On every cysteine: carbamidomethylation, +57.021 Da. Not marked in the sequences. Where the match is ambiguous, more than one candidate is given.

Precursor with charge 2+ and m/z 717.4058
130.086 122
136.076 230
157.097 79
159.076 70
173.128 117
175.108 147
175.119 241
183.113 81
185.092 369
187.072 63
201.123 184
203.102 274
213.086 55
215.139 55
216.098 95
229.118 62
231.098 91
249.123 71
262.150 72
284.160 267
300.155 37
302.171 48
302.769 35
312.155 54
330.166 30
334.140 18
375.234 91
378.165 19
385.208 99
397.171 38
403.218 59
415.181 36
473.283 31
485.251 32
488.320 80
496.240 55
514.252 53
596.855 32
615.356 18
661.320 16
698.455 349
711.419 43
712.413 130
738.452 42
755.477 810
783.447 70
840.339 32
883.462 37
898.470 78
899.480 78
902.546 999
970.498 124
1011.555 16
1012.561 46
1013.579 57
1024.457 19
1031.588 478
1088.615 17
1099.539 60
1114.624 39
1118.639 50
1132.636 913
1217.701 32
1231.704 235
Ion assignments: y1 175.119 | y2 262.150 | y3 375.234 | y4 488.320 | y6 698.455 | y7 755.477 | y8 902.546 | y9 1031.588 | y10 1132.636 | y11 1231.704 | b2 203.102 | b3 302.171 | b4 403.218 | y7-NH3 738.452 | y9-H2O 1013.579 | y10-H2O 1114.624 | b2-H2O 185.092 | b3-H2O 284.160 | b4-H2O 385.208 | b5-H2O 514.252 | b6-H2O 661.320 | a2 175.108 | TV-CO internal 173.128 | TV-H2O internal 183.113 | TV internal 201.123 | TE-H2O internal 213.086 | TE internal 231.098 | VTE-H2O internal 312.155 | VTE internal 330.166 | EFG internal 334.140 | TEF internal 378.165
Putative peptide: TTVTEFGPILLSR, 99%
PTMs: none; Molecular formula: C65H108N16O20; Monoisotopic mass: 1432.7926 Da; Mass error: +3.1 ppm; Explained intensity: 76%; Bond coverage: 10 of 12; Observed mass: 1432.797 Da; Residues whose order the peaks leave open: P8-I9

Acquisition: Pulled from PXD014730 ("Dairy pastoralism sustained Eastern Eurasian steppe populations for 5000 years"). Recorded for this sample: organism: Homo sapiens (ancient); material: dental calculus; extract: demineralized, SP3 protein extraction. Digestion enzyme: trypsin. Instrument = Q Exactive.